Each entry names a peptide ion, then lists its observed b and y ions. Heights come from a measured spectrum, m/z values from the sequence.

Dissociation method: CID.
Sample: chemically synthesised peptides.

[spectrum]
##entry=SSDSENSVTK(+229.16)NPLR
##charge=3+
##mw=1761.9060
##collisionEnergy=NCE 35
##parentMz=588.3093
# mz,rel_int,ion
175.071,5,b2
288.203,2,y2
290.098,3,b3
377.130,5,b4
385.256,26,y3
428.782,9,y5²⁺
479.306,93,y6²⁺
499.299,34,y4
506.173,7,b5
528.840,18,y7²⁺
572.356,35,y8²⁺
620.216,8,b6
629.377,39,y9²⁺
632.815,12,b10²⁺
689.836,12,b11²⁺
693.899,16,y10²⁺
707.248,5,b7
737.415,32,y11²⁺
738.362,27,b12²⁺
794.904,100,b13²⁺
806.316,9,b8
838.444,2,y13²⁺
907.364,1,b9

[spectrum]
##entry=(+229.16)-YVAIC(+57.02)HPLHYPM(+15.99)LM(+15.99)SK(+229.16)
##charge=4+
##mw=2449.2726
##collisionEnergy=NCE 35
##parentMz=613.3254
# mz,rel_int,ion
305.675,3,y3²⁺
362.217,6,y4²⁺
376.276,17,y1
440.908,3,b9³⁺
463.308,35,y2
484.261,17,y6²⁺
487.260,7,b6²⁺
492.302,3,b2
493.263,3,y10³⁺
495.262,7,b10³⁺
527.613,7,b11³⁺
538.949,4,y11³⁺
563.339,7,b3
565.793,7,y7²⁺
576.625,100,b12³⁺
592.328,12,b8²⁺
634.322,4,y8²⁺
660.858,35,b9²⁺
663.331,23,b14³⁺
676.423,9,b4
686.689,7,y15³⁺
690.865,3,y9²⁺
692.342,12,b15³⁺
723.427,10,y4
739.391,35,y10²⁺
742.390,48,b10²⁺
790.916,1,b11²⁺
807.920,3,y11²⁺
836.454,14,b5
864.434,22,b12²⁺
870.463,1,y5
920.976,9,b13²⁺
967.515,3,y6
973.513,3,b6

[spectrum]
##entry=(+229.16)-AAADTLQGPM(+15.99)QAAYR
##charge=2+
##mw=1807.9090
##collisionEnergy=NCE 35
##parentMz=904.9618
# mz,rel_int,ion
301.207,10,b1
338.182,3,y2
372.244,12,b2
409.219,4,y3
443.282,13,b3
480.257,4,y4
558.308,100,b4
608.315,4,y5
659.356,19,b5
754.862,7,y14²⁺
755.350,2,y6
772.440,32,b6
852.403,11,y7
909.425,8,y8
957.520,16,b8
1037.483,13,y9
1150.567,8,y10
1201.608,2,b10
1251.615,52,y11
1329.667,3,b11
1366.642,10,y12
1400.704,4,b12
1437.679,7,y13
1471.741,3,b13
1508.716,9,y14
1634.805,6,b14

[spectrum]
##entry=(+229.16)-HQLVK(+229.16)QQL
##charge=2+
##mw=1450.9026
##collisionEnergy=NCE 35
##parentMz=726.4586
# mz,rel_int,ion
367.229,21,b1
495.288,22,b2
532.853,24,b5²⁺
596.882,35,b6²⁺
608.372,23,b3
660.911,100,b7²⁺
707.440,27,b4
745.477,33,y4
844.545,25,y5
957.629,31,y6
1064.698,5,b5
1085.688,40,y7
1192.757,3,b6

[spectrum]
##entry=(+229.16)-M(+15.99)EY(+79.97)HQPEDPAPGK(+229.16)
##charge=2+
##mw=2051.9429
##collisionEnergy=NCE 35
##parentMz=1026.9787
# mz,rel_int,ion
376.276,4,y1
377.206,1,b1
433.297,1,y2
530.350,34,y3
601.387,2,y4
698.440,100,y5
749.278,2,b3
813.467,6,y6
886.337,4,b4
1014.395,8,b5
1039.562,15,y8
1167.621,1,y9
1240.491,4,b7
1304.680,1,y10
1355.518,68,b8
1523.608,7,b10

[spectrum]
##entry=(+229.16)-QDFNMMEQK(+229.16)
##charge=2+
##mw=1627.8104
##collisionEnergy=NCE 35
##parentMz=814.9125
# mz,rel_int,ion
358.229,17,b1
376.276,24,y1
473.256,88,b2
504.334,39,y2
505.254,2,y6²⁺
620.324,15,b3
633.377,19,y3
734.367,25,b4
764.417,28,y4
865.408,21,b5
895.458,20,y5
996.448,21,b6
1009.501,27,y6
1125.491,53,b7
1156.569,100,y7
1253.549,28,b8
1271.596,59,y8

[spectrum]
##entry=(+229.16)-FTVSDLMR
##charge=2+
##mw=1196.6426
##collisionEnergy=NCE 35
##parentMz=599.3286
# mz,rel_int,ion
175.119,5,y1
306.159,1,y2
377.239,8,b1
419.243,74,y3
478.286,6,b2
534.270,2,y4
577.355,18,b3
621.302,4,y5
664.387,4,b4
720.371,5,y6
779.414,100,b5
821.419,18,y7
892.498,22,b6
1023.538,12,b7

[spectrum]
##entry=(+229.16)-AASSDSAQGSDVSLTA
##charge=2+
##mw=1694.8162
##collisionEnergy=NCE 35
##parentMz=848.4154
# mz,rel_int,ion
301.207,4,b1
372.244,8,b2
391.219,16,y4
459.276,8,b3
490.287,4,y5
546.308,28,b4
605.314,12,y6
661.335,24,b5
692.346,4,y7
748.367,16,b6
749.368,28,y8
819.405,72,b7
877.426,24,y9
947.463,80,b8
948.463,28,y10
1004.485,12,b9
1035.495,4,y11
1091.517,36,b10
1206.544,28,b11
1305.612,100,b12
1392.644,28,b13
1395.623,4,y15
1505.728,8,b14

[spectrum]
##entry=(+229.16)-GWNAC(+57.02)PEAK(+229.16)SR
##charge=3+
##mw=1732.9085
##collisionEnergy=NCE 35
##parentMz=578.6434
# mz,rel_int,ion
175.119,11,y1
262.151,5,y2
287.192,11,b1
310.208,3,y3²⁺
345.727,100,y4²⁺
458.774,31,y6²⁺
473.271,22,b2
538.790,29,y7²⁺
574.308,3,y8²⁺
587.314,66,b3
619.409,6,y3
631.330,44,y9²⁺
658.351,83,b4
690.446,13,y4
724.369,36,y10²⁺
736.890,42,b9²⁺
780.406,97,b10²⁺
818.382,63,b5
819.489,36,y5
915.434,4,b6
916.541,61,y6
1044.477,32,b7
1076.572,11,y7
1115.514,4,b8
1147.609,3,y8
1261.652,2,y9

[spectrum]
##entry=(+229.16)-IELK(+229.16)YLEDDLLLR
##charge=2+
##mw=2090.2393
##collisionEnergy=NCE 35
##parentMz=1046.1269
# mz,rel_int,ion
343.254,8,b1
401.287,2,y3
472.297,11,b2
514.371,73,y4
585.381,5,b3
609.897,5,b6²⁺
629.398,73,y5
674.418,2,b7²⁺
731.932,14,b8²⁺
744.425,23,y6
753.940,8,y10²⁺
789.445,30,b9²⁺
810.482,22,y11²⁺
845.987,23,b10²⁺
873.468,12,y7
875.003,8,y12²⁺
902.529,36,b11²⁺
942.639,23,b4
959.071,21,b12²⁺
986.552,13,y8
1105.702,12,b5
1149.615,22,y9
1218.786,13,b6
1347.829,24,b7
1462.856,100,b8
1506.873,20,y10
1577.883,70,b9
1619.957,12,y11
1690.967,5,b10
1749.000,15,y12
1804.051,10,b11
1917.135,15,b12

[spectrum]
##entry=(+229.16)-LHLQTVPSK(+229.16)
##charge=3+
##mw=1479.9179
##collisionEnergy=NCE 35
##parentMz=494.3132
# mz,rel_int,ion
280.684,20,y3²⁺
330.218,2,y4²⁺
361.232,13,b4²⁺
376.276,2,y1
411.755,25,b5²⁺
461.290,41,b6²⁺
463.308,5,y2
480.313,2,b2
560.361,100,y3
593.397,3,b3
659.429,2,y4
721.456,1,b4
760.477,3,y5
921.572,5,b6

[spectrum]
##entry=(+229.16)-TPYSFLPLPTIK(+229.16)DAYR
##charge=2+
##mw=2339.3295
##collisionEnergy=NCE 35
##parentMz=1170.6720
# mz,rel_int,ion
331.218,3,b1
409.219,15,y3
524.246,3,y4
591.334,5,b3
596.848,2,y8²⁺
678.366,6,b4
701.916,8,y10²⁺
758.458,1,y11²⁺
825.434,40,b5
831.993,1,y12²⁺
875.509,5,y13²⁺
881.504,7,y5
909.052,3,b12²⁺
938.518,46,b6
957.040,2,y14²⁺
966.566,6,b13²⁺
994.588,6,y6
1002.085,4,b14²⁺
1005.567,40,y15²⁺
1035.571,17,b7
1083.616,12,b15²⁺
1095.636,3,y7
1148.655,41,b8
1192.689,28,y8
1305.773,3,y9
1402.826,100,y10
1459.840,1,b11
1515.910,16,y11
1662.978,8,y12
1750.010,5,y13
1817.098,5,b12
1913.073,1,y14
1932.125,12,b13